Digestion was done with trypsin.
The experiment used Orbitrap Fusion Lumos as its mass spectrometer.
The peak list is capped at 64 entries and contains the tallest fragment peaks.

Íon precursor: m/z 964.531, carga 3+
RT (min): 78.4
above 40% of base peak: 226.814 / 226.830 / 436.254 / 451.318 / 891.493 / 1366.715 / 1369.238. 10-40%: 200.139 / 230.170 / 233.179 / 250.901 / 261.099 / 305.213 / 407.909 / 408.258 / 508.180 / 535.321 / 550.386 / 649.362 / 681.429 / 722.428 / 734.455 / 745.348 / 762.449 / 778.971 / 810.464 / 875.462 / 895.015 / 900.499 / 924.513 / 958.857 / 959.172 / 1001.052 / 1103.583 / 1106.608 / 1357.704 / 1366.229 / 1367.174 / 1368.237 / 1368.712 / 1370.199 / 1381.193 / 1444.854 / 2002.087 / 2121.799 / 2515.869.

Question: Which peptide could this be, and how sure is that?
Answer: [TMTpro]-MVNLEPDMTISK[TMTpro]NEMVK[TMTpro] - 99%

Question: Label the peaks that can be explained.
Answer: cleaved tag (305.213); a1 (408.258); b1 (436.254); y1 (451.318); b2 (535.321); y2 (550.386); b3 (649.362); y3 (681.429); y7(2+) (722.428); a4 (734.455); b4 (762.449); y8(2+) (778.971); y4 (810.464); b5 (891.493); y10(2+) (895.015); y5 (924.513); parent-17(3+) (958.857); y12(2+) (1001.052); b7 (1103.583)

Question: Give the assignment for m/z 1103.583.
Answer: The peak at m/z 1103.583 comes from b7, that is, the first 7 residues (MVNLEPD), charge 1+.

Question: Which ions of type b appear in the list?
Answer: b1, b2, b3, b4, b5 and b7.